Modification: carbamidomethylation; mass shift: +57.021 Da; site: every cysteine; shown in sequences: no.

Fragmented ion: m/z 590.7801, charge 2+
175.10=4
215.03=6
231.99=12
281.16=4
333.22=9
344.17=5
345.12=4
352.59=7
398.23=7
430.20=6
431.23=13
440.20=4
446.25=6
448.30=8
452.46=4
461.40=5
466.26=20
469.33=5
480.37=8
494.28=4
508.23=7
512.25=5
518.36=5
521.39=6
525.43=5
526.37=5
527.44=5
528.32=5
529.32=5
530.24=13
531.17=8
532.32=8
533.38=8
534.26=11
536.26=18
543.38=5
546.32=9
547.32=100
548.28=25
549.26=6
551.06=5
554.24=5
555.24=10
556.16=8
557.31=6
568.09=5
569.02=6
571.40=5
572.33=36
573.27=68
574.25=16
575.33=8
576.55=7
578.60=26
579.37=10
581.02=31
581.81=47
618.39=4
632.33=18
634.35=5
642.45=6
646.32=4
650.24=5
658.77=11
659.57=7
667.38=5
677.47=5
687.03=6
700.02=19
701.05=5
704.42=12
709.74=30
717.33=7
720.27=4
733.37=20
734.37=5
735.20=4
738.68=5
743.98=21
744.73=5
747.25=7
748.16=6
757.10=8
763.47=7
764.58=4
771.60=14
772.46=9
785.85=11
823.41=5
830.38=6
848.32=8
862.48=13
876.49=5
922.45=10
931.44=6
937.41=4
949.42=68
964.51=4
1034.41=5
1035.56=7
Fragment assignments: y3 +SVK = 333.22, y4 +I = 446.25, y6 +GE = 632.33, y7 +T = 733.37, y8 +E = 862.48, y9 +S = 949.42, y10++ +C = 555.24, b2 +AC = 231.99, b8 = 848.32, b10 +SV = 1034.41, y9-H2O = 931.44, y10-H2O++ = 546.32, b4-H2O = 430.20, b8-H2O = 830.38, precursor-H2O++ = 581.81, y7 13C = 734.37
Peptide call: ACSETGEISVK (very strong)
Mods: only the fixed ones
Elemental formula: C47H81N13O20S
Cleavages seen: 8 of 10
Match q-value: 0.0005
Observed mass: 1179.546 Da

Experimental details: The sample analysed here came from Rattus norvegicus. Enzymatic digestion was performed using trypsin. Run on LTQ Orbitrap Velos. Expect fragment mass errors of up to 0.5 m/z.